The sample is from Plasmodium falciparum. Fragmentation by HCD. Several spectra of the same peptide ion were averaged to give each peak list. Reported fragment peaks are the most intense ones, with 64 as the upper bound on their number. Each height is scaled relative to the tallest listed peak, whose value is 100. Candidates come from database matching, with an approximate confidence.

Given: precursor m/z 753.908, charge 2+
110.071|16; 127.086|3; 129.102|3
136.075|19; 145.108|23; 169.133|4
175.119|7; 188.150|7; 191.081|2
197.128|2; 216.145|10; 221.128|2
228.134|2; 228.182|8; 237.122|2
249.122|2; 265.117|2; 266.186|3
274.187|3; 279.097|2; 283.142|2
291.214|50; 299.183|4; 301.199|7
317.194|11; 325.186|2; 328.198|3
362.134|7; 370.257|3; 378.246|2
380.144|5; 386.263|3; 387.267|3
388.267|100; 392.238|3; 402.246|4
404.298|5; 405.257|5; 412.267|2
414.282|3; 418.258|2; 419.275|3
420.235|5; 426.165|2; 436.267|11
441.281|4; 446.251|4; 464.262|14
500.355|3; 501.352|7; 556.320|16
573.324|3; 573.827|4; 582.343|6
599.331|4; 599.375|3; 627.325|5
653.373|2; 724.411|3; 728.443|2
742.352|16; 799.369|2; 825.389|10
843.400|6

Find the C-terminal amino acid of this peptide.
K, that is, lysine.

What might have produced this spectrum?
[iTRAQ4plex]-ATFYDTYIPK[iTRAQ4plex]
Reliability: near certain

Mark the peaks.
immonium Y = 136.075 | whole tag = 145.108 | a1 = 188.150 | b1 = 216.145 | int. TF-28 = 221.128 | int. TY-28 = 237.122 | int. TF = 249.122 | int. TY = 265.117 | y1-17 = 274.187 | int. YD = 279.097 | y1 = 291.214 | b2-18 = 299.183 | b2 = 317.194 | int. YDT-18 = 362.134 | y2-18 = 370.257 | int. YDT = 380.144 | y2 = 388.267 | int. FYD = 426.165 | a3 = 436.267 | b3-18 = 446.251 | b3 = 464.262 | y3 = 501.352 | a4 = 599.331 | b4 = 627.325 | b5 = 742.352 | b6-18 = 825.389 | b6 = 843.400

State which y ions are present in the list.
y1, y2 and y3.

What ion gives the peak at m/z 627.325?
The peak at m/z 627.325 comes from b4, that is, the first 4 residues (ATFY), charge 1+.

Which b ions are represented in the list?
b1, b2, b3, b4, b5 and b6.